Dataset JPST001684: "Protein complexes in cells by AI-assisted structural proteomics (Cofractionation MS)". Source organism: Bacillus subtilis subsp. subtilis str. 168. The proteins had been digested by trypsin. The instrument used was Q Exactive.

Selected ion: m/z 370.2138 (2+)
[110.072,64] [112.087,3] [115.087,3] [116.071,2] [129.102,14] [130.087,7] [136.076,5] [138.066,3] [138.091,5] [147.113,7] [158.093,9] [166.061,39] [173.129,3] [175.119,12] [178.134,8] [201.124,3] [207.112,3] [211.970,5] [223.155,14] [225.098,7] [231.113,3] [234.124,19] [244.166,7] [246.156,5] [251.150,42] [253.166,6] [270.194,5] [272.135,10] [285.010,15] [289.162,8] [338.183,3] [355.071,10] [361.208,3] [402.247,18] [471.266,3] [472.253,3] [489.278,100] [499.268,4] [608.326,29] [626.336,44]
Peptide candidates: {"IHSIGGR": "99%"}
Modified residues: none | Theoretical neutral mass: 738.4137 Da | Mass error: -0.8 ppm | Matched intensity: 69% | Backbone bonds with an ion: 5 of 6 | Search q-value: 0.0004 | Taxon: Bacillus subtilis | Neutral mass: 738.413 Da | Order not fixed by the main ion series: none
Ions assigned:
[110.072,64](immonium H) [112.087,3](immonium R-NH3) [115.087,3](unknown) [116.071,2](unknown) [129.102,14](unknown) [130.087,7](unknown) [136.076,5](unknown) [138.066,3](unknown) [138.091,5](unknown) [147.113,7](unknown) [158.093,9](y1-NH3) [166.061,39](unknown) [173.129,3](int SI-CO) [175.119,12](y1) [178.134,8](unknown) [201.124,3](int SI) [207.112,3](unknown) [211.970,5](unknown) [223.155,14](a2) [225.098,7](int HS) [231.113,3](unknown) [234.124,19](unknown) [244.166,7](unknown) [246.156,5](unknown) [251.150,42](b2) [253.166,6](unknown) [270.194,5](unknown) [272.135,10](y3-NH3) [285.010,15](unknown) [289.162,8](y3) [338.183,3](b3) [355.071,10](unknown) [361.208,3](precursor-H2O++) [402.247,18](y4) [471.266,3](y5-H2O) [472.253,3](y5-NH3) [489.278,100](y5) [499.268,4](unknown) [608.326,29](y6-H2O) [626.336,44](y6)